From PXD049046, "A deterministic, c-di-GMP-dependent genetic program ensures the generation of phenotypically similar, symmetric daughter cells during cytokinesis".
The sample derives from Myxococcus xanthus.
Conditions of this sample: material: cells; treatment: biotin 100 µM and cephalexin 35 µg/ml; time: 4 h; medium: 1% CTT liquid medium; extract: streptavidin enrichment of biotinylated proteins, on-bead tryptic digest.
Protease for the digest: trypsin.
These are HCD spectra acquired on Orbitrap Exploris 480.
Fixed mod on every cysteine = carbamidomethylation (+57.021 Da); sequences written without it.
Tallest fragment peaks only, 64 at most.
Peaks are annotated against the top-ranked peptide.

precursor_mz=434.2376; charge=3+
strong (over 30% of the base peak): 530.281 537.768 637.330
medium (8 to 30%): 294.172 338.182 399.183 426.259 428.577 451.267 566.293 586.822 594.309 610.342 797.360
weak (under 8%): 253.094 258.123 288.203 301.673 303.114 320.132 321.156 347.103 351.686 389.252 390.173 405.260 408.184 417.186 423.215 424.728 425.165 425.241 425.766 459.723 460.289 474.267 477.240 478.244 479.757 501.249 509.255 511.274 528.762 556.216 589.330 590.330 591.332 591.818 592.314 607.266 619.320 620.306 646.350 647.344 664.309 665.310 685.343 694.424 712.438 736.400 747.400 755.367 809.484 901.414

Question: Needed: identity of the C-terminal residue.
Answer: Arginine, written R.

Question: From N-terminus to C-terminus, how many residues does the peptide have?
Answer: Number of residues: 12.

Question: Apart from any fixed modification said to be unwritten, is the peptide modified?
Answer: Negative.

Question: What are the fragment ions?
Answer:
  294.172 y5^2+
  351.686 y6^2+ +D
  459.723 y8^2+ +SE
  509.255 y9^2+ +V
  537.768 y10^2+ +G
  594.309 y11^2+ +I
  685.343 y6-NH3
  901.414 y8-NH3
  528.762 y10-H2O^2+

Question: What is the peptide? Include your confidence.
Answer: IIGVSEDAQGRR - confident, 99%
Probable co-eluting peptide: ACADIYR [z=2] - b3 303.114, y2 338.182, y3 451.267, y4 566.293, y5 637.330, y6 797.360